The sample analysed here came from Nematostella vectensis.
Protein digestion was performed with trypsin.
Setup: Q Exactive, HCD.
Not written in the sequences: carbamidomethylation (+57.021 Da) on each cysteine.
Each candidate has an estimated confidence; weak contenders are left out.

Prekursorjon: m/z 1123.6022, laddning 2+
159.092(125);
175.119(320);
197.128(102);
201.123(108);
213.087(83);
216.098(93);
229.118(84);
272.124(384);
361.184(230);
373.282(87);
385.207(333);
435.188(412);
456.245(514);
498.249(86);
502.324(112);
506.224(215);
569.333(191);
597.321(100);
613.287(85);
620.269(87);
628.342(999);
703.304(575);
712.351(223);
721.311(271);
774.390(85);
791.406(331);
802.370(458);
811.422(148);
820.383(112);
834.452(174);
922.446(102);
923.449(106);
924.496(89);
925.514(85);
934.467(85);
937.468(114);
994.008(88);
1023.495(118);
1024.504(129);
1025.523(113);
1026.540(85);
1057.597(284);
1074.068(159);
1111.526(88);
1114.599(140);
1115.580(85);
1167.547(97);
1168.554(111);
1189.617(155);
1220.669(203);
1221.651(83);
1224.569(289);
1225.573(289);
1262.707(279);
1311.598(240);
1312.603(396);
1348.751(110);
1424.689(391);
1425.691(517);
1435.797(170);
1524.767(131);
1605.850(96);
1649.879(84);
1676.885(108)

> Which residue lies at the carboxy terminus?
That is lysine (K).

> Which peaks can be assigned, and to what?
y(3) +LLK (373.282), y(4) +E (502.324), y(9) (1057.597), y(10) +Y (1220.669), y(11) +K (1348.751), y(12) +S (1435.797), y(14) +DV (1649.879), y(19)++ (1074.068), b(2) +VP (197.128), b(6) (597.321), b(7) +D (712.351), b(8) +V (811.422), b(10) +SK (1026.540), b(11) +Y (1189.617), b(17)++ (937.468), b(18)++ +L (994.008), a(6) (569.333), p-H2O++ (1114.599)

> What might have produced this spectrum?
VPTGLEDVSKYPDLMVELLK [0.99]

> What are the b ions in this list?
b2, b6, b7, b8, b10, b11, b17 and b18.

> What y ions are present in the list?
y3, y4, y9, y10, y11, y12, y14 and y19.

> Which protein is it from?
Dipeptidase (NEMVEDRAFT_v1g171453, A7SK00), residues 325 to 344.

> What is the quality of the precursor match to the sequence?
The m/z calculates to 1123.6031, so the error is -0.8 ppm.